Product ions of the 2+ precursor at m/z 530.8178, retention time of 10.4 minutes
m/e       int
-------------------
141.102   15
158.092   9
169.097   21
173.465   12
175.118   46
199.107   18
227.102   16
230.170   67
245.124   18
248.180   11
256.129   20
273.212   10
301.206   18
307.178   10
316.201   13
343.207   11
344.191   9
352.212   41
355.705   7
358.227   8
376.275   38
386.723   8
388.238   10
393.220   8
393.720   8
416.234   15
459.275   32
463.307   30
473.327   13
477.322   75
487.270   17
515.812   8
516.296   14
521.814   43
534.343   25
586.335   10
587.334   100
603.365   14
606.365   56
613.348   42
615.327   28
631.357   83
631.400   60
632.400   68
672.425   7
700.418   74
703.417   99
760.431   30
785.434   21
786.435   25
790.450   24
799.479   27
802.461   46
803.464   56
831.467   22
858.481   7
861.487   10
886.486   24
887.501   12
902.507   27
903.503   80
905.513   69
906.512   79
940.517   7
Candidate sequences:
#1 [TMT6plex]-AGSAAIVSR [0.99]
Elemental formula: C42[13C]4H82N13[15N]O14; Calculated monoisotopic mass: 1059.6239 Da; Precursor error: -2.7 ppm; Explained intensity: 28%; Backbone bonds with an ion: 7 of 8; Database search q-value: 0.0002; Protein match: L-glutamate gamma-semialdehyde dehydrogenase (CTHT_0060010, G0SEX2); Location: 523-531; Taxon: Chaetomium thermophilum; Precursor neutral mass: 1059.621 Da
Fragment matches:
ion	m/z
b5	587.33
b6	700.42
cleaved tag	230.17
y1	175.12
precursor-H2O^2+	521.81
y7^2+	352.21
y8	760.43
b7	799.48
b1	301.21
y2-NH3	245.12
b4	516.30
y3-H2O	343.21
a1	273.21
y3-NH3	344.19
y1-NH3	158.09
b2	358.23
a6	672.43
Another precursor seems to contribute: [TMT6plex]-SAAATPASPETK[TMT6plex], charge 3, m/z 530.30; its peaks: y1 376.28, b2 388.24, b3 459.28, y2 477.32, y3 606.37, b5 631.36, y4 703.42, y5 790.45, y6 861.49, b8 886.49

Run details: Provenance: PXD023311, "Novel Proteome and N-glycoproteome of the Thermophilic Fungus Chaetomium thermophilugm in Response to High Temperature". Species of origin: Thermochaetoides thermophila. Conditions of this sample: strain: CGMCC 3.17990; material: mycelium; medium: CCM medium; time: 3 days growth; temperature: 30, 50 and 55 °C mixed in one TMT set; fraction: 14. Proteolysis was carried out with trypsin. Instrument used: Q Exactive Plus. Fragmentation used: HCD.